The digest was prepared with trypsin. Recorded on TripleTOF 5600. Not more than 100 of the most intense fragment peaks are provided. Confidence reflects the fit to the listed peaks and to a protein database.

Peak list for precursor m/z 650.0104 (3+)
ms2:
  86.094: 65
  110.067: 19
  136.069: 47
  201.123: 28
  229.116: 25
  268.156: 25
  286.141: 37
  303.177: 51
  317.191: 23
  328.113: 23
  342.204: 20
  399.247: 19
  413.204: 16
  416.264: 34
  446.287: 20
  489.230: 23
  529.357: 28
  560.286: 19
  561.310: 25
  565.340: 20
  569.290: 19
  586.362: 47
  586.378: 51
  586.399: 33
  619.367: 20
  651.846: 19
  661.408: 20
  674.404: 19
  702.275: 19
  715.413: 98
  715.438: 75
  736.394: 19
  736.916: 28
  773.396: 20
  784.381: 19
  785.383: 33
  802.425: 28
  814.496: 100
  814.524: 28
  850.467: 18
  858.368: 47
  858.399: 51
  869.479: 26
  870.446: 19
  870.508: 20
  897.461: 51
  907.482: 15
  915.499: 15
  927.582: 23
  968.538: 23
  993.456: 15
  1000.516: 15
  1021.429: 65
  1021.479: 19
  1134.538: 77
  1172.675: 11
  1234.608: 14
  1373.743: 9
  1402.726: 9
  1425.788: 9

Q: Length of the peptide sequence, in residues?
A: 18 residues in total.

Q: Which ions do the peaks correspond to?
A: 303.177 -> y3 | 416.264 -> y4 | 529.357 -> y5 | 586.362 -> y6 | 715.413 -> y7 | 814.496 -> y8 | 927.582 -> y9 | 674.404 -> y13++ | 702.275 -> b6 | 858.368 -> b8 | 1021.429 -> b9 | 1134.538 -> b10 | 286.141 -> y3-NH3 | 399.247 -> y4-NH3 | 565.340 -> y11-H2O++ | 201.123 -> internal-TV | 229.116 -> internal-VE | 328.113 -> internal-PDD | 342.204 -> internal-IVE | 86.094 -> immonium L/I

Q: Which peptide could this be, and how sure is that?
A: {"LPDDC(cam)TVGYIVEGLLGAR": "near certain"}

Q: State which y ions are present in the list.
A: y3, y4, y5, y6, y7, y8, y9 and y13.